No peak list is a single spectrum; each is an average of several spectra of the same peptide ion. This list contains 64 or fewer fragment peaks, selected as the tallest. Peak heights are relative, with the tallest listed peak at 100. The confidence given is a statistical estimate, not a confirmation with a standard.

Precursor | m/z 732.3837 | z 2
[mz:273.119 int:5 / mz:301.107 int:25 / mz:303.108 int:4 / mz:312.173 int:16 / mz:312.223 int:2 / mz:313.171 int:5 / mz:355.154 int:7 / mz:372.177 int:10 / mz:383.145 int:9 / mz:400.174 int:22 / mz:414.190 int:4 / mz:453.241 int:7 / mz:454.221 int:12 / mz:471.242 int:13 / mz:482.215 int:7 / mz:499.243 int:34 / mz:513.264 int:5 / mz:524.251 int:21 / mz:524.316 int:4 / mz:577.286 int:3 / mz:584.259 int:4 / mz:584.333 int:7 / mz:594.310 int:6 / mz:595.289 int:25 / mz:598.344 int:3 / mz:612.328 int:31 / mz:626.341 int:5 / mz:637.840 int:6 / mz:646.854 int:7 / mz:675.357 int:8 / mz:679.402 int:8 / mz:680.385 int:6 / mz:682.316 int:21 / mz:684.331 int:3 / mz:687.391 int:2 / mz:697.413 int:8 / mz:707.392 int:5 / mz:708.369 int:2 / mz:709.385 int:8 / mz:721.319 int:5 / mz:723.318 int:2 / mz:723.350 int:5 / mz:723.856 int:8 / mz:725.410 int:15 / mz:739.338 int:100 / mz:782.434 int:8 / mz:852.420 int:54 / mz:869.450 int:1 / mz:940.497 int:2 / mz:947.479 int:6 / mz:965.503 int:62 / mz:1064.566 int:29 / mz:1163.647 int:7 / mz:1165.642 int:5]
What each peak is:
312.17 → y2
524.25 → y4
595.29 → y5
682.32 → y6
739.34 → y7
852.42 → y8
965.50 → y9
1064.57 → y10
1163.65 → y11
675.36 → y13(2+)
301.11 → b3
400.17 → b4
499.24 → b5
612.33 → b6
725.41 → b7
782.43 → b8
869.45 → b9
940.50 → b10
577.29 → y5-H2O
721.32 → y7-H2O
947.48 → y9-H2O
637.84 → y12-H2O(2+)
383.15 → b4-NH3
482.22 → b5-NH3
594.31 → b6-H2O
707.39 → b7-H2O
273.12 → a3
372.18 → a4
471.24 → a5
584.33 → a6
697.41 → a7
723.86 → prec-NH3(2+)
312.22 → internal-VVL
313.17 → y2 iso1
Top hit: NGQ[+0.9840]VVLLGSAPDHR
Conf.: 0.70
Could also be: N[+0.9840]GQVVLLGSAPDHR, probability 0.30

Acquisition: Organism: Zea mays. The method of fragmentation was CID.